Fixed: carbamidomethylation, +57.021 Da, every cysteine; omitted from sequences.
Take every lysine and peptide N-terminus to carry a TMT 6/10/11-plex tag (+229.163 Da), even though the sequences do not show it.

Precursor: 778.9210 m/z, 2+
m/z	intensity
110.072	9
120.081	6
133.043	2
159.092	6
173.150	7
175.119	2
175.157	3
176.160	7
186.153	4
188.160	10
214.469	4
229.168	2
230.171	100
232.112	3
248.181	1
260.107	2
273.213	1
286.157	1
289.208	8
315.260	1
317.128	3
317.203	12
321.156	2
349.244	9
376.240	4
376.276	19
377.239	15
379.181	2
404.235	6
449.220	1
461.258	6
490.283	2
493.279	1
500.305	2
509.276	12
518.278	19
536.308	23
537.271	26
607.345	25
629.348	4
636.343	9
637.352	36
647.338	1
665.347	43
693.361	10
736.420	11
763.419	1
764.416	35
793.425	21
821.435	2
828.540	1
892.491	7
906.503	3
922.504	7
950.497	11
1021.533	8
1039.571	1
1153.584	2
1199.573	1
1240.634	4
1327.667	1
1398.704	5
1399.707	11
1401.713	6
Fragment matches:
230.171	cleaved tag
665.347	b5
637.352	a5
764.416	b6
607.345	y3
536.308	y2
793.425	y4
376.276	y1
518.278	b4
317.203	b1
736.420	a6
950.497	b7
289.208	a1
1021.533	b8
922.504	a7
892.491	y5
159.092	immonium W
404.235	b2
120.081	immonium F
461.258	b3
376.240	a2
1240.634	y9
490.283	a4
133.043	immonium C(cam)
647.338	b5-H2O
286.157	int. VW
1039.571	y6
Proposed peptide: SSGGFVWACK
Chance of being right: 99%
Modified residues: only the fixed ones
Chemical formula: C65[13C]8H111N15[15N]2O18S
Theoretical neutral mass: 1555.8223 Da
Precursor error: +3.3 ppm
Protein match: Isocitrate dehydrogenase [NADP], mitochondrial (Idh2, P54071)
Species: Mus musculus
Observed mass: 1555.827 Da
Order not fixed by the main ion series: none

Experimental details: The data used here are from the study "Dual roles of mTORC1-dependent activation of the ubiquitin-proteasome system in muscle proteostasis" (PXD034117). The material is from Mus musculus. Conditions of this sample: material: skeletal muscle. Digestion: trypsin. Source instrument: Q Exactive HF.